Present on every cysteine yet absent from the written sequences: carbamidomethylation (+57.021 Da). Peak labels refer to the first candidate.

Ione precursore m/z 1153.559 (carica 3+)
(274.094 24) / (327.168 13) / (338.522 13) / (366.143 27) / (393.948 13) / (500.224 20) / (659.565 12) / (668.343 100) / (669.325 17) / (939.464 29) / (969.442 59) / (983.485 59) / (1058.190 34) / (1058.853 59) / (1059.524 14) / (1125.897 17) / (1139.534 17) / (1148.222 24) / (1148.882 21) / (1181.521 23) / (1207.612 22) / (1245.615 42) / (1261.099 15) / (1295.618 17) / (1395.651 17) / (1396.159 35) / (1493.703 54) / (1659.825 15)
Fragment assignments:
ion	m/z
y5	668.34
y7	969.44
y9	1181.52
y10 2+	669.33
y16 2+	983.49
y27 3+	1058.19
b5	500.22
b9	939.46
b14	1493.70
b23 2+	1245.62
b25 2+	1396.16
PTQ internal	327.17
Best candidate: GNDGRPTQLPNEVDAAFPLERPDWDYTTQR
Probability: 0.60
Precursor neutral mass: 3457.655 Da

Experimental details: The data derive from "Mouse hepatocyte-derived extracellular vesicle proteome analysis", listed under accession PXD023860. The sample is from Mus musculus. Study of the proteome of extracellular vesicles released by wild-type mouse AML12 hepatocytes, examining fibronectin (FN1) as an EV constituent. EVs were purified from serum-free conditioned medium by differential ultracentrifugation and analysed by shotgun proteomics; no comparison groups are present in the deposited runs. Sample details: strain: AML12; material: extracellular vesicles from hepatocyte conditioned medium; genotype: wild type; medium: serum-free medium; time: 48 h conditioning; extract: ultracentrifugation EV pellet. The protease here was trypsin. The instrument in this experiment was Q Exactive.